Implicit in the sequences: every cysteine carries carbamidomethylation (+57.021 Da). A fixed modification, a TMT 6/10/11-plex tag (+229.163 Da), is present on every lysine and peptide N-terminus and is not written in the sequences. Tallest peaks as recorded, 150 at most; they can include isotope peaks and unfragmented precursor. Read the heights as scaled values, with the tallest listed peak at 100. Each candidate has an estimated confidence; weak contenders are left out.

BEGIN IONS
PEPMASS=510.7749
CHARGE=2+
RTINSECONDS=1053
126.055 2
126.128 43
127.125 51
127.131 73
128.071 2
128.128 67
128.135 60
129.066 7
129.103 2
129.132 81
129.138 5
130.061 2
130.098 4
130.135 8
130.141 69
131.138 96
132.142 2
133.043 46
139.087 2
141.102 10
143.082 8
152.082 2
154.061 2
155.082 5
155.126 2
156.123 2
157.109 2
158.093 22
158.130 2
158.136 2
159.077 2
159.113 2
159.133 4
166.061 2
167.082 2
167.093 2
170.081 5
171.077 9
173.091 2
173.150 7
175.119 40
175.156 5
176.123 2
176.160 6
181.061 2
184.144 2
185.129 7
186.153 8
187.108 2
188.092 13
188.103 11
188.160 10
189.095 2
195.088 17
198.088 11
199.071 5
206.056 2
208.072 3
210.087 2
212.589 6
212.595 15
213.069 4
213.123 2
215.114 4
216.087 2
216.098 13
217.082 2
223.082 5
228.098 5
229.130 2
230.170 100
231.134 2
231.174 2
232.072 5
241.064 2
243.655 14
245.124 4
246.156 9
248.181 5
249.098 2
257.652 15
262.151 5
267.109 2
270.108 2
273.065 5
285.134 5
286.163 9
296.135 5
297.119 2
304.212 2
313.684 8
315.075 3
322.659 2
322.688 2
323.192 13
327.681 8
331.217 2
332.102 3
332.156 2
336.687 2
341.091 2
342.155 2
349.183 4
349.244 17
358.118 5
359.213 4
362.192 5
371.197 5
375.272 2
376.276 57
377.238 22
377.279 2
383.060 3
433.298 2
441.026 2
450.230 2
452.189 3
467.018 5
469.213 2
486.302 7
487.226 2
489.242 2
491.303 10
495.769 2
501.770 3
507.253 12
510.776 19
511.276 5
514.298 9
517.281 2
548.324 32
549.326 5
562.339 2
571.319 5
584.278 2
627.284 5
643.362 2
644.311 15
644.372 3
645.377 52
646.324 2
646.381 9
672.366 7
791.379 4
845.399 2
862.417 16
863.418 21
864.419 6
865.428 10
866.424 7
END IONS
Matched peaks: 126.128 reporter ion, 127.125 reporter ion, 127.131 reporter ion, 128.128 reporter ion, 128.135 reporter ion, 129.132 reporter ion, 129.138 reporter ion, 130.135 reporter ion, 130.141 reporter ion, 131.138 reporter ion, 132.142 reporter ion M+1, 157.109 y1-H2O, 158.093 y1-NH3, 175.119 y1, 176.123 y1 M+1, 230.170 tag ion, 231.174 tag ion M+1, 245.124 y2-NH3, 262.151 y2, 296.135 HGT internal, 322.659 y6²⁺, 327.681 b4-H2O²⁺, 332.156 y3-NH3, 336.687 b4²⁺, 349.183 y3, 349.244 a1, 371.197 b5-H2O²⁺, 377.238 b1, 450.230 y4, 486.302 a2, 489.242 y5-H2O, 501.770 parent-H2O²⁺, 507.253 y5, 510.776 parent²⁺, 511.276 parent²⁺ M+1, 514.298 b2, 571.319 b3, 627.284 y6-NH3, 644.311 y6, 644.372 a4, 672.366 b4
Assignment: FHGTSSR
Estimated confidence: 99%
Elemental formula: C41[13C]4H70N13[15N]O13
Monoisotopic mass: 1019.5351 Da
Precursor mass error: +0.1 ppm
Intensity explained: 56%
Taxon: Mus musculus
Precursor neutral mass: 1019.535 Da

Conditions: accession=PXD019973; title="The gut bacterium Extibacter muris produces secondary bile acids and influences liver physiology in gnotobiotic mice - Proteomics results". Source species: Mus musculus. Liver lysed in urea/CHAPS buffer, desalted, TMT-10-plex labelled; nano-UPLC (C18, 150 min gradient) on Q Exactive HF; search against mouse UniProt in ProteomeDiscoverer 2.2. Sample details: material: liver. The enzyme used for digestion was trypsin. Spectrometer: Q Exactive HF.